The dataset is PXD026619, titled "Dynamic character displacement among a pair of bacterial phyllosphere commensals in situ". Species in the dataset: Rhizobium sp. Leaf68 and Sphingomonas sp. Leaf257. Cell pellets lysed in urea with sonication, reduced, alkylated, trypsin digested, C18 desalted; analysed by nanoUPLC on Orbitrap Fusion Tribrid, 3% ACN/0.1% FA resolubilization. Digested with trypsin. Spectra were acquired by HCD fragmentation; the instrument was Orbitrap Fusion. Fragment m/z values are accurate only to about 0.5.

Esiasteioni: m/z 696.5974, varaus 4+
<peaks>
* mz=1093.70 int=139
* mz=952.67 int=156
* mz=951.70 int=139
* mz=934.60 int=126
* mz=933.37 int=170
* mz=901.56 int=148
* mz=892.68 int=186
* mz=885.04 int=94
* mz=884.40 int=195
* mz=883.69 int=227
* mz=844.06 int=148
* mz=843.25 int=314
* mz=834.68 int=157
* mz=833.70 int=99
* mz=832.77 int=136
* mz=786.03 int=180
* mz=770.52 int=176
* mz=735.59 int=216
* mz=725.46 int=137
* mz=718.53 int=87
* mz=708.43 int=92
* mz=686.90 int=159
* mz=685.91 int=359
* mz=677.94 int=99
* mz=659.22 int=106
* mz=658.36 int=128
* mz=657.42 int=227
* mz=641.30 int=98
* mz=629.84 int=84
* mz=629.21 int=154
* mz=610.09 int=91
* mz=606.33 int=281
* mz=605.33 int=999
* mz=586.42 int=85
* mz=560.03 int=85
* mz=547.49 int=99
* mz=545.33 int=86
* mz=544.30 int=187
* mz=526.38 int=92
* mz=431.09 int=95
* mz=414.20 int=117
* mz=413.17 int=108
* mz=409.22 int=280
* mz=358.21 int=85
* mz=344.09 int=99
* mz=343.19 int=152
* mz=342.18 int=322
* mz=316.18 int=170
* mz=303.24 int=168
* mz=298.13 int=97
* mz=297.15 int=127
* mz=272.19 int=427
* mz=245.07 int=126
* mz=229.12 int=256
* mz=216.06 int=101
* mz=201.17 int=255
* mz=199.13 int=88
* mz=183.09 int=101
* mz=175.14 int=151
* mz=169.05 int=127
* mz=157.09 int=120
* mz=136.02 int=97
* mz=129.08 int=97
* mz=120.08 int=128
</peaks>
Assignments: immonium Y at 136.02; y1-H2O at 157.09; y1 at 175.14; a2 at 201.17; b2 at 229.12; y2 at 272.19; y5++ at 303.24; b3 at 342.18; y3 at 409.22; b5 at 544.30; b5 isotope at 545.33; y9++ at 547.49; y5 at 605.33; y5 isotope at 606.33; b6 at 657.42; b6 isotope at 658.36; y11++ at 685.91; y6 at 718.53; y12++ at 735.59; y13++ or y20+++ at 786.03; y14++ at 843.25; y15++ at 892.68; y9 at 1093.70
Proposed sequence: LDLSDIDEVVNTVNYC[+57.0215]TNLPVHPR (prob. 0.99)
PTMs: carbamidomethylation on C16
Formula: C120H191N33O41S
Monoisotopic mass: 2782.3596 Da
Precursor error: +0.3 ppm
Intensity explained: 52%
Cleavages seen: 14 of 23
Protein: 2-isopropylmalate synthase (leuA, A0A7Y7QSU8)
Position in protein: 299-322
Neutral mass: 2782.360 Da
Residues the ladder does not order: L1-D2, S4-D5, D7-V9, N11-T12, N14-Y15, C16-N18, P20-V21